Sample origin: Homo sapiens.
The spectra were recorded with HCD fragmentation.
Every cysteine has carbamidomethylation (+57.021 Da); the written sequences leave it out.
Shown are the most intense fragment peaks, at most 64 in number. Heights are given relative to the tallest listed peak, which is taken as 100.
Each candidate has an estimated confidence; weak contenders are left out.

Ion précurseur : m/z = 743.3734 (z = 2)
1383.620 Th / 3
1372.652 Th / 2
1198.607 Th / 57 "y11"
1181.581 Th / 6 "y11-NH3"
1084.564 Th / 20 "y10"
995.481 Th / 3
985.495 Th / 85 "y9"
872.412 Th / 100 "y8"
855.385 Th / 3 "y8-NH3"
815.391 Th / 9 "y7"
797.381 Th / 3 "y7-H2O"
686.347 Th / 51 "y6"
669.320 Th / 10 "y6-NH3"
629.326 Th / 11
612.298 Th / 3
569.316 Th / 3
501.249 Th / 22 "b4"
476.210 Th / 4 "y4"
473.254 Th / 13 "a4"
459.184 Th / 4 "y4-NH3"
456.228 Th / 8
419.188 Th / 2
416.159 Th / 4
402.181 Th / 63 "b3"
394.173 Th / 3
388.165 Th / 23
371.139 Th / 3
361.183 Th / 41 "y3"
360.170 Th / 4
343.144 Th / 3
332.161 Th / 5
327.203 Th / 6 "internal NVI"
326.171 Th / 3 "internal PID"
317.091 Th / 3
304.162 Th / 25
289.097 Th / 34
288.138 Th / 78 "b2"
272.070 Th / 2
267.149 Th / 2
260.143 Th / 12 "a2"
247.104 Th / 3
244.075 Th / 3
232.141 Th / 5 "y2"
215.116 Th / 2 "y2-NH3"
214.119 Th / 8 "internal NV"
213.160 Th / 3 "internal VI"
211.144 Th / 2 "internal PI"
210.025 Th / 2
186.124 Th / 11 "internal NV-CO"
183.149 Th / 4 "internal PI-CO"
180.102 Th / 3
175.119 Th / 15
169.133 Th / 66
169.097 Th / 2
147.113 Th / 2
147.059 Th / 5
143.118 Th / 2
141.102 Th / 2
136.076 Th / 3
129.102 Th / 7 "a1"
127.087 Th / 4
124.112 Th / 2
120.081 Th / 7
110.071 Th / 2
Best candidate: [Carbamyl]-IMNVIGEPIDERG, probability 99%
Calculated monoisotopic mass: 1484.7293 Da
Protein match: ATP synthase F(1) complex subunit beta, mitochondrial (ATP5F1B, P06576)
Protein positions: 144-156
Species: Homo sapiens
Measured neutral mass: 1484.732 Da
Order taken from the database: I1-M2, P8-I9, R12-G13